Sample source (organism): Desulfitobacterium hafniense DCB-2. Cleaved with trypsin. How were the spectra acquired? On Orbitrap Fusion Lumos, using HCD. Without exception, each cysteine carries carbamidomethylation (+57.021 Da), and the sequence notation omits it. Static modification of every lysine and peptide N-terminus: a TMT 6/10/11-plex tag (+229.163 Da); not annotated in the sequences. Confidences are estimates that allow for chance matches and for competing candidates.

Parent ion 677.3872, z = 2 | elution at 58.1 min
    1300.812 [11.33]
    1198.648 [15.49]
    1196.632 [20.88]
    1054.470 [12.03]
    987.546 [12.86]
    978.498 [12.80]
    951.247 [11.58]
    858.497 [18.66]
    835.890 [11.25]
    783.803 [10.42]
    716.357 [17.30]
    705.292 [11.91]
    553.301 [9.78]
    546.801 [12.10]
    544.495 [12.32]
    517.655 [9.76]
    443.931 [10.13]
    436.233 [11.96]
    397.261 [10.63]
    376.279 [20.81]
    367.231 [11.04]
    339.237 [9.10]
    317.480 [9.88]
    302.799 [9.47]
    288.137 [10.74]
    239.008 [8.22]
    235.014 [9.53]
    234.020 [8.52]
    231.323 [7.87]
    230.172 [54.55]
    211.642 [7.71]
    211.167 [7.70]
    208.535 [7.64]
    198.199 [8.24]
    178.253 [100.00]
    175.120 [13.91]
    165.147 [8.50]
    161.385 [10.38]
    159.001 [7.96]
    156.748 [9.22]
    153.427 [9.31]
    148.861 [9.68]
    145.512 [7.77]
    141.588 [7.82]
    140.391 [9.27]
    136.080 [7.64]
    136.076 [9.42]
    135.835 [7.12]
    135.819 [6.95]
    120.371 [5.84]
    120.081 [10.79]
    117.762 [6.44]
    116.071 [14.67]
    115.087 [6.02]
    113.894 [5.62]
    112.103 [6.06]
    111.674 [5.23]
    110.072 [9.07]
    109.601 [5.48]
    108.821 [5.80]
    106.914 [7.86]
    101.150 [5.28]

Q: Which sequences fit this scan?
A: HEGYYVK, probability 95%

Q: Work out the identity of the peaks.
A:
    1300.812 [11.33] none
    1198.648 [15.49] none
    1196.632 [20.88] none
    1054.470 [12.03] none
    987.546 [12.86] y6
    978.498 [12.80] b6
    951.247 [11.58] none
    858.497 [18.66] y5
    835.890 [11.25] none
    783.803 [10.42] none
    716.357 [17.30] b4
    705.292 [11.91] none
    553.301 [9.78] b3
    546.801 [12.10] none
    544.495 [12.32] none
    517.655 [9.76] none
    443.931 [10.13] none
    436.233 [11.96] none
    397.261 [10.63] none
    376.279 [20.81] y1
    367.231 [11.04] b1
    339.237 [9.10] a1
    317.480 [9.88] none
    302.799 [9.47] none
    288.137 [10.74] none
    239.008 [8.22] none
    235.014 [9.53] none
    234.020 [8.52] none
    231.323 [7.87] none
    230.172 [54.55] tag ion
    211.642 [7.71] none
    211.167 [7.70] none
    208.535 [7.64] none
    198.199 [8.24] none
    178.253 [100.00] none
    175.120 [13.91] none
    165.147 [8.50] none
    161.385 [10.38] none
    159.001 [7.96] none
    156.748 [9.22] none
    153.427 [9.31] none
    148.861 [9.68] none
    145.512 [7.77] none
    141.588 [7.82] none
    140.391 [9.27] none
    136.080 [7.64] none
    136.076 [9.42] imm. Y
    135.835 [7.12] none
    135.819 [6.95] none
    120.371 [5.84] none
    120.081 [10.79] none
    117.762 [6.44] none
    116.071 [14.67] none
    115.087 [6.02] none
    113.894 [5.62] none
    112.103 [6.06] none
    111.674 [5.23] none
    110.072 [9.07] imm. H
    109.601 [5.48] none
    108.821 [5.80] none
    106.914 [7.86] none
    101.150 [5.28] none

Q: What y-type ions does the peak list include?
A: y1, y5 and y6.

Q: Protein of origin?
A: DNA alkylation repair protein (Dhaf_2175, B8FSJ8), residues 162 to 168.

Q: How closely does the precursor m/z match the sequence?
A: Against the calculated m/z of 677.3820, the error is +7.7 ppm.